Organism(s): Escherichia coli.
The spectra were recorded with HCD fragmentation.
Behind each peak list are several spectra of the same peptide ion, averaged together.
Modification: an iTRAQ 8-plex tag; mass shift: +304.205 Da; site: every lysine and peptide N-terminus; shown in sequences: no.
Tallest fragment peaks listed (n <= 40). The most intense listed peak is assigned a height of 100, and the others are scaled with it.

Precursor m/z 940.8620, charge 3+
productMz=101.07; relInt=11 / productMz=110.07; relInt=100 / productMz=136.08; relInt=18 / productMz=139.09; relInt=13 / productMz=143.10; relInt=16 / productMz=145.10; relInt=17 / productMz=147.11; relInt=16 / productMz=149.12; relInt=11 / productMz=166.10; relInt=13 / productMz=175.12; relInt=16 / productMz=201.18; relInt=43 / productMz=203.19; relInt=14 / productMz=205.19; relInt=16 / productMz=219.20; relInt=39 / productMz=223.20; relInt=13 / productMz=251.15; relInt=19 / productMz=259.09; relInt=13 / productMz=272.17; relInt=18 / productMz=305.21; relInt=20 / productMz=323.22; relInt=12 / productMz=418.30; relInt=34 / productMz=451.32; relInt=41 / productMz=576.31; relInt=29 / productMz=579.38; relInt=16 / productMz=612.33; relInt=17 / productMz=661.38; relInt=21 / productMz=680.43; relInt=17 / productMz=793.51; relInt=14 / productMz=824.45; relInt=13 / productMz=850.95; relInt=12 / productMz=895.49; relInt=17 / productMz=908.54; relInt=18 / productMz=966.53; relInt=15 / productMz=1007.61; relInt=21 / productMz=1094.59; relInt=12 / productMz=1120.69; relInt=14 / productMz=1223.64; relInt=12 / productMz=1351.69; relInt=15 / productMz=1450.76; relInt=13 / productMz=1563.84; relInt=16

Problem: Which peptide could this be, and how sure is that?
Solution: LQDYAAQGAEVLHLVDLTGAK - high

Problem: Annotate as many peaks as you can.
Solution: 101.07 (immonium Q), 110.07 (immonium H), 136.08 (immonium Y), 251.15 (LH internal), 305.21 (whole tag), 418.30 (b1), 451.32 (y1), 579.38 (y3), 661.38 (b3), 680.43 (y4), 793.51 (y5), 824.45 (b4), 850.95 (b13 2+), 895.49 (b5), 908.54 (y6), 966.53 (b6), 1007.61 (y7), 1094.59 (b7), 1120.69 (y8), 1351.69 (b10), 1450.76 (b11), 1563.84 (b12)

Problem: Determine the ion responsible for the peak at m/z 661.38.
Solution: Assignment for m/z 661.38: b3, i.e. the first 3 residues (LQD), charge 1+.

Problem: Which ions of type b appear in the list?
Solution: b1, b3, b4, b5, b6, b7, b10, b11, b12 and b13.

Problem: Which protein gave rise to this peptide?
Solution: 1-(5-phosphoribosyl)-5-[(5-phosphoribosylamino)methylideneamino] imidazole-4-carboxamide isomerase (hisA, P10371), residues 35 to 55.